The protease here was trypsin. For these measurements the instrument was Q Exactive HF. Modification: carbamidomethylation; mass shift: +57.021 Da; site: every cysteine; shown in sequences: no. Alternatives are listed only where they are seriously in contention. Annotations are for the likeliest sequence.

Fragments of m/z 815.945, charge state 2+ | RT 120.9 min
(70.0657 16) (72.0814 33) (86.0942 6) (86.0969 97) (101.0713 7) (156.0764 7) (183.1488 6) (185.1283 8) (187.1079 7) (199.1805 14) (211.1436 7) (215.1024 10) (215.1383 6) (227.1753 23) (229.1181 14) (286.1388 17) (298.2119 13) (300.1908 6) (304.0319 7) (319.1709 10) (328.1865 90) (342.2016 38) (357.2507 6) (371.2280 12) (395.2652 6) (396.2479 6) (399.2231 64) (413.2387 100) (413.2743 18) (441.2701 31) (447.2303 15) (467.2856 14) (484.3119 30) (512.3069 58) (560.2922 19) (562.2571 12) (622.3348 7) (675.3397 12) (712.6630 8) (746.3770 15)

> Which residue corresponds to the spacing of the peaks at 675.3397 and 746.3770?
Gap of 71.0373 observed, consistent with residue mass 71.0371 for alanine (A).

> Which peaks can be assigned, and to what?
319.17 [y3 +GSR] | 447.23 [y4 +Q] | 562.26 [y5 +D] | 675.34 [y6 +L] | 746.38 [y7 +A] | 560.29 [y10++ +PYL] | 215.10 [b2 +VD] | 328.19 [b3 +L] | 441.27 [b4 +L] | 512.31 [b5 +A] | 187.11 [a2] | 300.19 [a3] | 413.27 [a4] | 484.31 [a5] | 185.13 [int LA] | 199.18 [int LL-CO] | 227.18 [int LL] | 229.12 [int DL] | 298.21 [int LLA] | 342.20 [int DLL] | 395.27 [int LLAP] | 413.24 [int DLLA] | 70.07 [P immonium] | 72.08 [V immonium] | 86.10 [L/I immonium] | 101.07 [Q immonium]

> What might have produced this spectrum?
VDLLAPYLALDQGSR (0.99)

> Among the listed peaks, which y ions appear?
y3, y4, y5, y6, y7 and y10.

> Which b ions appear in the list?
b2, b3, b4 and b5.

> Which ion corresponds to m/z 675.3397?
At m/z 675.3397: y6, corresponding to the last 6 residues (LDQGSR), charge 1+.